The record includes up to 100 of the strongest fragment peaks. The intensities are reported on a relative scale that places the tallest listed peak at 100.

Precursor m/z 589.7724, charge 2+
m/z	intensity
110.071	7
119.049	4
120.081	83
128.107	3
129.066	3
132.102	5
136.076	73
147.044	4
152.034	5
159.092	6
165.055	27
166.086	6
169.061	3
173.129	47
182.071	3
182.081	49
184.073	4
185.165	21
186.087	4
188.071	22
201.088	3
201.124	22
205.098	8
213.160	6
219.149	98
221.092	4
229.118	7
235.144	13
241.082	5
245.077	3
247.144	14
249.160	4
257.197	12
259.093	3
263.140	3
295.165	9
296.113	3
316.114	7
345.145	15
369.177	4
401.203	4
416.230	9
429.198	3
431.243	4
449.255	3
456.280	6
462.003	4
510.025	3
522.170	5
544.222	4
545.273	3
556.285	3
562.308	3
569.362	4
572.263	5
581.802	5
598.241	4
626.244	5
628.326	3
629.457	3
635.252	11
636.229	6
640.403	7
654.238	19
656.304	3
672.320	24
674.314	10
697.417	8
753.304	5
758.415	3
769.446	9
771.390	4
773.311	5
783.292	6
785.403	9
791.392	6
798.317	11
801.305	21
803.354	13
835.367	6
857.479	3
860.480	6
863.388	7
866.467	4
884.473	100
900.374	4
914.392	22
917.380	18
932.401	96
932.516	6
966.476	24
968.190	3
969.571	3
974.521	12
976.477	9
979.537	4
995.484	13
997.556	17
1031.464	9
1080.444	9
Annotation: y1 +L = 132.102, y3 +HF = 416.230, y4 +E = 545.273, y5 +E = 674.314, y6 +E = 803.354, y7 +E = 932.401, y8 +V = 1031.464, b2 +FV = 247.144, b7 = 900.374, y5-H2O = 656.304, y7-H2O = 914.392, a2 = 219.149, imm. H = 110.071, imm. F = 120.081
Ranking: {"FVEEEEHFL": "high"}
Mods: none
Elemental formula: C55H75N11O18
Monoisotopic mass: 1177.5292 Da
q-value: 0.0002
Source protein: E3 ubiquitin-protein ligase RNF187 (RNF187, Q5TA31)
Position in protein: 182-190
Organism: Homo sapiens
Precursor neutral mass: 1177.530 Da
Probably co-isolated: IVKDLAEDLY (2+, m/z 589.82): y1 = 182.081, b2 = 213.160, y2 = 295.165, b4 = 456.280, b5 = 569.362, b6 = 640.403, b7 = 769.446, b8 = 884.473, y8 = 966.476, b9 = 997.556

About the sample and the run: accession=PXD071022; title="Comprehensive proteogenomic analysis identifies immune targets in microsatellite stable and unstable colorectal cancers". Species: Homo sapiens. Data were acquired on peptides that had not been treated with a protease. MS instrument: Orbitrap Ascend.